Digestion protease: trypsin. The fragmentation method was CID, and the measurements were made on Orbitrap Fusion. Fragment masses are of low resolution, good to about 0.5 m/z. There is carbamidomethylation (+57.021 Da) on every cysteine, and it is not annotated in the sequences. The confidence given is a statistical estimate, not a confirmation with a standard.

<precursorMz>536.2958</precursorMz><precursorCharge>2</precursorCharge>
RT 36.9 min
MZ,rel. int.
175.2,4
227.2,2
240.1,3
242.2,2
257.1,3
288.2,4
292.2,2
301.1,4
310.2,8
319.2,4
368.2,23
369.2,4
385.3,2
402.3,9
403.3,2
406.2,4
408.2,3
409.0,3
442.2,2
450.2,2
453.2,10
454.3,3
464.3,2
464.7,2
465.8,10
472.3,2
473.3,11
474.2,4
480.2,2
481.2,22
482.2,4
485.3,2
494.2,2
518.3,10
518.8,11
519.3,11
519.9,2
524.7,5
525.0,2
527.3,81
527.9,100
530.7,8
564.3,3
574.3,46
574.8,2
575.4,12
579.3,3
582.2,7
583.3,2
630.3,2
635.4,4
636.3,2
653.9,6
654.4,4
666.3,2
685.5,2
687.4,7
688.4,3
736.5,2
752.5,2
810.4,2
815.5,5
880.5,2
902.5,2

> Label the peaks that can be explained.
175.2: y1
240.1: b2-NH3
257.1: b2
288.2: y2
368.2: b3-NH3
369.2: b3-NH3 13C
402.3: y3
403.3: y3 13C
408.2: y7++
473.3: y4
474.2: y4 13C
480.2: b4-H2O
481.2: b4-NH3
482.2: b4-NH3 13C
527.3: p-H2O++
574.3: y5
687.4: y6
688.4: y6 13C
815.5: y7
880.5: b8-NH3

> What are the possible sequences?
#1 QQQITANLR 0.99

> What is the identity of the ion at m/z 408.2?
Peak at m/z 408.2, assigned y7++: the last 7 residues (QITANLR), charge 2+.